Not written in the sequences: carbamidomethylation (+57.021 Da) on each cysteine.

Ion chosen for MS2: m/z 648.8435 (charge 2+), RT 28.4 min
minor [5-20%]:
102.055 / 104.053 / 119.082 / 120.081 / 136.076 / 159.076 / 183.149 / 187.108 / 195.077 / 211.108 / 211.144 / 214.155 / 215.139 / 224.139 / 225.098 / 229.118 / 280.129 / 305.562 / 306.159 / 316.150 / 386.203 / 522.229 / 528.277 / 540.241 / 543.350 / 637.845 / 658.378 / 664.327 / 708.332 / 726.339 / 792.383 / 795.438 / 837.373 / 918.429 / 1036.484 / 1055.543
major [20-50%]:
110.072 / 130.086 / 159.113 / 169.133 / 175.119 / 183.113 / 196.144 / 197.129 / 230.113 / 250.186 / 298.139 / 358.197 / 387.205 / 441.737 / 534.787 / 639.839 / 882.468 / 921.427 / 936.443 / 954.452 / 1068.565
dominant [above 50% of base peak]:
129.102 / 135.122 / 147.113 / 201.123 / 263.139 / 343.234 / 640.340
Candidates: {"EVSVSHDTVPVK": "99%"}
PTMs: none
Calculated mass: 1295.6721 Da
Error: +0.2 ppm
Bond coverage: 8 of 11
Cleavage: one end was not made by the enzyme
Residues whose order the peaks leave open: E1-V2, T8-V9, P10-V11
Fragment annotation:
147.113,y(1)
343.234,y(3)
543.350,y(5)
658.378,y(6)
795.438,y(7)
882.468,y(8)
441.737,y(8)++
1068.565,y(10)
534.787,y(10)++
229.118,b(2)
316.150,b(3)
954.452,b(9)
129.102,y(1)-H2O
130.086,y(1)-NH3
211.108,b(2)-H2O
298.139,b(3)-H2O
837.373,b(8)-H2O
936.443,b(9)-H2O
102.055,a(1)
201.123,a(2)
639.839,parent-H2O++
159.113,internal-VS-CO
169.133,internal-VP-CO
187.108,internal-VS
197.129,internal-VP
225.098,internal-SH
110.072,imm(H)
640.340,parent-H2O++ iso1

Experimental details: Taxon: Mus musculus. Experimental condition: treatment: pulsed SILAC heavy lysine diet. Protease for the digest: trypsin. Ions fragmented via HCD.